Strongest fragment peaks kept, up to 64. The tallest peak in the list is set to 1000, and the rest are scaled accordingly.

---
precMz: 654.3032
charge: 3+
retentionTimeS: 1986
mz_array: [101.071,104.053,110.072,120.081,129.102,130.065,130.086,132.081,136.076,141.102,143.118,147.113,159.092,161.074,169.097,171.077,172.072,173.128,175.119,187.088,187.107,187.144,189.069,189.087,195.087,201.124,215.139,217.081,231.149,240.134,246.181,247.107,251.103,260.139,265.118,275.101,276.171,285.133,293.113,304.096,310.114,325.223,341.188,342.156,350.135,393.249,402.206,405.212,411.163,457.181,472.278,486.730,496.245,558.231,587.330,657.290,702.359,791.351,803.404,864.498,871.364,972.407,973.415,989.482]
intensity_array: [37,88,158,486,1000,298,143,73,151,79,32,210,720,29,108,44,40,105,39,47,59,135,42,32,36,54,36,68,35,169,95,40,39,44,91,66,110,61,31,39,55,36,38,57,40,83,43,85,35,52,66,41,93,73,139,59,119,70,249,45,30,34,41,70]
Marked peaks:
* 147.113 = y1+
* 246.181 = y2+
* 393.249 = y3+
* 587.330 = y5+
* 702.359 = y6+
* 803.404 = y7+
* 402.206 = y7++
* 989.482 = y8+
* 276.171 = b2+
* 405.212 = b3+
* 871.364 = b7+
* 972.407 = b8+
* 129.102 = y1-H2O+
* 130.086 = y1-NH3+
* 486.730 = y8-NH3++
* 161.074 = GM-CO internal
* 189.069 = GM internal
* 189.087 = DT-CO internal
* 195.087 = GH internal
* 217.081 = DT internal
* 265.118 = EY-CO internal
* 275.101 = EY-H2O internal
* 285.133 = HF internal
* 293.113 = EY internal
* 304.096 = GMD internal
* 310.114 = DGH internal
* 342.156 = GHF internal
* 350.135 = EYG internal
* 411.163 = TDGH internal
* 457.181 = DGHF internal
* 104.053 = Imm-M
* 110.072 = Imm-H
* 120.081 = Imm-F
* 136.076 = Imm-Y
* 159.092 = Imm-W
* 973.415 = b8+ M+1
Rank 1: FKEYGMDTWTDGHFVK
P(correct): 0.99
Mods: none; Elemental formula: C91H125N21O26S; Calculated mass: 1959.8825 Da; Bond coverage: 10 of 15; Source protein: Transferrin receptor protein 1 (tfr1a, A0A1S3QWQ7); Protein positions: 178-193; Species: Salmo salar; Order not shown by the fragments: F1-K2, Y4-D7, G12-H13

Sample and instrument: The sample was prepared from Salmo salar. The peptides result from digestion with trypsin. Acquired on Q Exactive with HCD.